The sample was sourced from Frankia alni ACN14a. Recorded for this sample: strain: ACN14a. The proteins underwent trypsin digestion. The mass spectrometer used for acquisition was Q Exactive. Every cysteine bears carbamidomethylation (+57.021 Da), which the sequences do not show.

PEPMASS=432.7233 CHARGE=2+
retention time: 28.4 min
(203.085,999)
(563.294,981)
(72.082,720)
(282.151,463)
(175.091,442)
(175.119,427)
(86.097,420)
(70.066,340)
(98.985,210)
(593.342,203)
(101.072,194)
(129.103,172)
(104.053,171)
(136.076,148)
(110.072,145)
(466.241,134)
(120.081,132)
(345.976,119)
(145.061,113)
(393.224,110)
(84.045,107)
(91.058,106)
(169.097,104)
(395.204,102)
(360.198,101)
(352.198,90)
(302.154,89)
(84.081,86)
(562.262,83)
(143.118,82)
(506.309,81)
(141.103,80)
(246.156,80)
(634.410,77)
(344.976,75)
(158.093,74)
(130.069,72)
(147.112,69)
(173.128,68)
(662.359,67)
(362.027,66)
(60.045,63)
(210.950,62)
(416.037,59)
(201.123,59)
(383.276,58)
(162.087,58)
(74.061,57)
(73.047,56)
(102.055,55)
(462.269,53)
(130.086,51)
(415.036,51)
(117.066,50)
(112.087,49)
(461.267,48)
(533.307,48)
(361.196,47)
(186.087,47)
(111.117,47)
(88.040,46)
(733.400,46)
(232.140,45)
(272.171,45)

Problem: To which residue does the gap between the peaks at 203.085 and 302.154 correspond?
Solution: The gap amounts to 99.069; the matching residue is valine (V) at residue mass 99.068.

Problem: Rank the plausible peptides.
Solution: MAVPAYGR
Match probability: 0.98

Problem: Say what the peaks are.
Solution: P immonium at 70.066 | V immonium at 72.082 | M immonium at 104.053 | R-NH3 immonium at 112.087 | Y immonium at 136.076 | int PA-CO at 141.103 | y1-NH3 at 158.093 | int PA at 169.097 | a2 at 175.091 | y1 at 175.119 | b2 at 203.085 | y2 at 232.140 | y5++ at 282.151 | b3 at 302.154 | y3 at 395.204 | y4 at 466.241 | y5 at 563.294 | y6 at 662.359 | y7 at 733.400

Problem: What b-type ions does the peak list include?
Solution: b2 and b3.

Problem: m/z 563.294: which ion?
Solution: Identity of m/z 563.294: y5 - the last 5 residues (PAYGR), charge 1+.

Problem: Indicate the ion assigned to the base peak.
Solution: mz=203.085; ion=b2; description=the first 2 residues (MA), charge 1+